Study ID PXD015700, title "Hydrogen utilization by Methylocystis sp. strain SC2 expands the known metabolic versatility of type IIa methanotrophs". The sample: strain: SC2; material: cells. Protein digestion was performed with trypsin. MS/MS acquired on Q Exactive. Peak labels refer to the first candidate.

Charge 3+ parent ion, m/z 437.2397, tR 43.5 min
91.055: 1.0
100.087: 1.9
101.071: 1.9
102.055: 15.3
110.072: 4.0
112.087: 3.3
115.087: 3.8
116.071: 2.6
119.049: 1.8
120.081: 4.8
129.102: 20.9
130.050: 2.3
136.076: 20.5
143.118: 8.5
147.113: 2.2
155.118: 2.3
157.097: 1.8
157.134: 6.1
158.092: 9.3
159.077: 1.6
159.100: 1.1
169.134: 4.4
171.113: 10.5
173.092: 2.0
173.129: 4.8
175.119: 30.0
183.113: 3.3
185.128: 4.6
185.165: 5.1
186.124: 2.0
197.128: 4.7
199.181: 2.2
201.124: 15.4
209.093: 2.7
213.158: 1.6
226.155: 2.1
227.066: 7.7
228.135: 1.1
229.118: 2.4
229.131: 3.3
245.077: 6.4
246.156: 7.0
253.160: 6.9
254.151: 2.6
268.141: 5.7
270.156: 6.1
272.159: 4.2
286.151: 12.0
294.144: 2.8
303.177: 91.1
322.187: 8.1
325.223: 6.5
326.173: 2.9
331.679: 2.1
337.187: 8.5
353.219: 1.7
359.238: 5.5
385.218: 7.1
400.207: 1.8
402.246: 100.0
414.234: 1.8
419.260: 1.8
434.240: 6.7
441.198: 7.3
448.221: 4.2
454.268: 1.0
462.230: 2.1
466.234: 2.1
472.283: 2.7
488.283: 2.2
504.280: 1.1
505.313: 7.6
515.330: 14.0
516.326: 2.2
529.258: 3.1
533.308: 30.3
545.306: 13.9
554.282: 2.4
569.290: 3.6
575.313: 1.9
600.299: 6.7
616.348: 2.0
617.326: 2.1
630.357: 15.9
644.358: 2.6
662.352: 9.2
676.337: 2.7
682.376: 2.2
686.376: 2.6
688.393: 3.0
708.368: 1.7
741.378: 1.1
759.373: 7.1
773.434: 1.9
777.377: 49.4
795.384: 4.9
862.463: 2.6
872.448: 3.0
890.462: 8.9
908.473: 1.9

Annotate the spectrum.
y4 (402.246); y3 (303.177); b7-H2O (777.377); b5-H2O (533.308); y1 (175.119); internal VG-CO (129.102); y6 (630.357); internal VE-CO (201.124); a1 (102.055); y5 (515.330); y3-NH3 (286.151); y1-NH3 (158.092); b6-H2O (662.352); b8-H2O (890.462); b3-H2O (337.187); internal ED-H2O (227.066); internal PVED (441.198); y4-NH3 (385.218); y2 (246.156); b4-H2O (434.240); internal KPV (325.223); internal ED (245.077); internal IV-CO (185.165); b7 (795.384); internal PV (197.128); internal PV-CO (169.134); imm. R-NH3 (112.087); y2-NH3 (229.131); internal PVE (326.173); b2-H2O (209.093); internal PVEDI (554.282); internal VE (229.118); internal PK (226.155); b6-H2O^2 (331.679); b8 (908.473); internal VG (157.097); internal IV (213.158); internal VGA (228.135); b9^2 (504.280); internal KPVE (454.268)

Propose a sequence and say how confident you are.
EPKPVEDIVGAR, 0.99